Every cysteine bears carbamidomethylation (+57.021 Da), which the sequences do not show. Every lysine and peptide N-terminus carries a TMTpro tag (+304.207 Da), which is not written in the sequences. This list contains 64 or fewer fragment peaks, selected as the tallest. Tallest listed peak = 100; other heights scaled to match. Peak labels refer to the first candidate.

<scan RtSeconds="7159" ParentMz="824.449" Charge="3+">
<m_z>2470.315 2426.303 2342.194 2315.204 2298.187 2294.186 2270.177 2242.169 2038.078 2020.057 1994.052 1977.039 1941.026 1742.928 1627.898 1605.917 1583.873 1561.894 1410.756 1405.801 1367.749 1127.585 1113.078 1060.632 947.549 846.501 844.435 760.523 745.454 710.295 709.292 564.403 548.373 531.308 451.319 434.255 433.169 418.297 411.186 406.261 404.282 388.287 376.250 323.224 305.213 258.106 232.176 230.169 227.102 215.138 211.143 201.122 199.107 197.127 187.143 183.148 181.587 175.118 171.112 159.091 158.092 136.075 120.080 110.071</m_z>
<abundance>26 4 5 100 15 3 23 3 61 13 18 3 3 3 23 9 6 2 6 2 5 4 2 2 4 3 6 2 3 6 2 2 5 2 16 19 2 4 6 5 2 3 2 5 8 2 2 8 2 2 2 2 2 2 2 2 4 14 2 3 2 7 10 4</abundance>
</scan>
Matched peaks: 175.118 y1; 745.454 y7; 846.501 y8; 947.549 y9; 1060.632 y10; 1405.801 y13; 1605.917 y15; 1742.928 y16; 1941.026 y18; 2038.078 y19; 434.255 b1; 531.308 b2; 158.092 y1-NH3; 2020.057 y19-H2O; 406.261 a1; 433.169 PPTD[Cation:Na] internal; 120.080 Imm-F; 305.213 whole tag
ID: EPPTDVTPTFLTTGVLSTLR with a sodium ion in place of a proton (+21.982 Da); the site is not settled 90%

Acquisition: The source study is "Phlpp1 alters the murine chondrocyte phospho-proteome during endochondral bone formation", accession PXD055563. Sample organism: Mus musculus. The sample: material: chondrocytes; extract: total protein (unenriched); fraction: 09. Digestion was done with trypsin. These spectra were measured on Orbitrap Fusion Lumos.